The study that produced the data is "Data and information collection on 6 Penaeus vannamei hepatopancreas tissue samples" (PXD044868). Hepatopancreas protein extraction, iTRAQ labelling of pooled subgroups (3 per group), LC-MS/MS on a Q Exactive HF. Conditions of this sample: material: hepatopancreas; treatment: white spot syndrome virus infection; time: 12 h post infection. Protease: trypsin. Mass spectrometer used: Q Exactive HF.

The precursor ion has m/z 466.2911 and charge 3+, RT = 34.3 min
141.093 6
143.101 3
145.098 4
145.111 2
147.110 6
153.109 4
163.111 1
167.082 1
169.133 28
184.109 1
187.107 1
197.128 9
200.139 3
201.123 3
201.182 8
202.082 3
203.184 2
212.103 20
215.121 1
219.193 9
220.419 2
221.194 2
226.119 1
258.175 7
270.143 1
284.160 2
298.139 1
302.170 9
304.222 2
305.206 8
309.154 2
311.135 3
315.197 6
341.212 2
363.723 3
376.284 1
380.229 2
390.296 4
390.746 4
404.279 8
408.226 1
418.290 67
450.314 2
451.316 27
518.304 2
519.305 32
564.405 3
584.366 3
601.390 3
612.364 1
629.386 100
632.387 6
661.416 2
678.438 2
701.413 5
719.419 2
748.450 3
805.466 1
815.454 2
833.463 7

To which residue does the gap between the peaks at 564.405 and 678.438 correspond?
The separation is 114.033, consistent with asparagine (N) at residue mass 114.043.

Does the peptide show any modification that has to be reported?
Yes, the following: an iTRAQ 8-plex tag on the N-terminus and an iTRAQ 8-plex tag on K7.

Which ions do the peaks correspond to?
451.316 (y1+), 564.405 (y2+), 678.438 (y3+), 404.279 (b1+), 519.305 (b2+), 632.387 (b3+), 719.419 (b4+), 833.463 (b5+), 661.416 (y3-NH3+), 748.450 (y4-NH3+), 701.413 (b4-H2O+), 815.454 (b5-H2O+), 376.284 (a1+), 805.466 (a5+)

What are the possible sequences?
{"[+304.2054]-VDISNIK[+304.2054]": "99%"}

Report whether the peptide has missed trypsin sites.
No missed sites.